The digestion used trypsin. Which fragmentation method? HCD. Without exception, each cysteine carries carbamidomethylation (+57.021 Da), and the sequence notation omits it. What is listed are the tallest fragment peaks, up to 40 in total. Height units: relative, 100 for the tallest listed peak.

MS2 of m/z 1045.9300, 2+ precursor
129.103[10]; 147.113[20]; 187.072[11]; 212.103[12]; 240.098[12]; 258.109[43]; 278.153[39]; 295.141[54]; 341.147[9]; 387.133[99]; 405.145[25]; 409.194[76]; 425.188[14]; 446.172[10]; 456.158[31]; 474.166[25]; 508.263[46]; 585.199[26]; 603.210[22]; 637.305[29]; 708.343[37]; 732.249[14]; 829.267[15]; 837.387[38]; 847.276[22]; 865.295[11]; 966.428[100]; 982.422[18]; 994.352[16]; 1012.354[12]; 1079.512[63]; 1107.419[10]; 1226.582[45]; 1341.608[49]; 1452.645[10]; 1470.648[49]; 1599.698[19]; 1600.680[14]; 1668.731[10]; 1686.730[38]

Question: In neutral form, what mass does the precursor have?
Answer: 2089.845 Da = 2 × (m/z − 1.00728).

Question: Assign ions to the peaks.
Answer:
y1-H2O 129.103
y1 147.113
b2 187.072
b3-H2O 240.098
b3 258.109
y2 278.153
b4-CH4SO 341.147
b4-H2O 387.133
b4 405.145
y3 409.194
b5-H2O 474.166
y4 508.263
b6-H2O 603.210
y5 637.305
y6 708.343
b7-H2O 732.249
y7 837.387
b8-H2O 847.276
b8 865.295
y8 966.428
b9-H2O 994.352
b9 1012.354
y9 1079.512
y10 1226.582
y11 1341.608
y12-H2O 1452.645
y12 1470.648
y13 1599.698
y14 1686.730

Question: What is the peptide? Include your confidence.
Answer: EGAM(ox)SEEDFIEEAEVMMK 90%

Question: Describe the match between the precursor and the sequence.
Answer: Theoretical m/z = 1045.9338, thus error = -3.6 ppm.

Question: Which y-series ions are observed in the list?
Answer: y1, y2, y3, y4, y5, y6, y7, y8, y9, y10, y11, y12, y13 and y14.

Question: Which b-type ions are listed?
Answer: b2, b3, b4, b8 and b9.

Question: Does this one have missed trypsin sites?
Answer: There are none.